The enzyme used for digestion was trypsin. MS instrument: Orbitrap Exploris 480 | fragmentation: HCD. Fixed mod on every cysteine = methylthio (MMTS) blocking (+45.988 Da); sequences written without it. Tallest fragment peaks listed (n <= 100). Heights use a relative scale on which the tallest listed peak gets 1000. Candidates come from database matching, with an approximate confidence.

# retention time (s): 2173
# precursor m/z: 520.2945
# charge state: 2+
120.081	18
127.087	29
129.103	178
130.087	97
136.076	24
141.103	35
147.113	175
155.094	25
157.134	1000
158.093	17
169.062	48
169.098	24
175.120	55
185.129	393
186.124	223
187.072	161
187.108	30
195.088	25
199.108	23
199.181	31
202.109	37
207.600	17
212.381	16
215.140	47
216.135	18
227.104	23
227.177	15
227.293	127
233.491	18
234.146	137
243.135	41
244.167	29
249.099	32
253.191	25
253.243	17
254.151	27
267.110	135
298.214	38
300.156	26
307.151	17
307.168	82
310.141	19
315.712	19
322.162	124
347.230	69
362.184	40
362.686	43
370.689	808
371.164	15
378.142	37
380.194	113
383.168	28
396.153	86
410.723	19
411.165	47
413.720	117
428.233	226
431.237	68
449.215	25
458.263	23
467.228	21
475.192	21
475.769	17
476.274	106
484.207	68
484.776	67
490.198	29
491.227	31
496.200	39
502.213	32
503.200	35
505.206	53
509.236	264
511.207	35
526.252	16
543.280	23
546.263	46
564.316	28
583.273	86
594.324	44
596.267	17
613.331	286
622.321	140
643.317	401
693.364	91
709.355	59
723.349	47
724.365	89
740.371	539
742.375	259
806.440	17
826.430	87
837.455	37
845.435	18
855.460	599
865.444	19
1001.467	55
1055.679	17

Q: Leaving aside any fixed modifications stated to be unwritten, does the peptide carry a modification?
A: The answer is no.

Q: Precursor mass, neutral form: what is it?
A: 1038.574 Da, calculated as (m/z − 1.00728) × 2.

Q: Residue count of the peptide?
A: Length: 9 residues.

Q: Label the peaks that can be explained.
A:
  147.113 y1 +K
  234.146 y2 +S
  347.230 y3 +I
  476.274 y4 +E
  613.331 y5 +H
  307.168 y5^2
  742.375 y6 +E
  855.460 y7 +L
  428.233 y7^2
  484.776 y8^2 +I
  185.129 b2 +AI
  298.214 b3 +L
  564.316 b5 +EH
  693.364 b6 +E
  806.440 b7 +I
  129.103 y1-H2O
  130.087 y1-NH3
  216.135 y2-H2O
  458.263 y4-H2O
  724.365 y6-H2O
  362.686 y6-H2O^2
  837.455 y7-H2O
  475.769 y8-H2O^2
  157.134 a2
  199.181 internal IL-CO
  215.140 internal LE-CO
  227.177 internal IL
  243.135 internal LE
  249.099 internal EH-H2O
  267.110 internal EH
  362.184 internal LEH-H2O
  378.142 internal EHE-H2O
  380.194 internal LEH
  396.153 internal EHE
  467.228 internal HEIS
  509.236 internal LEHE

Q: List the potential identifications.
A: AILEHEISK, 0.99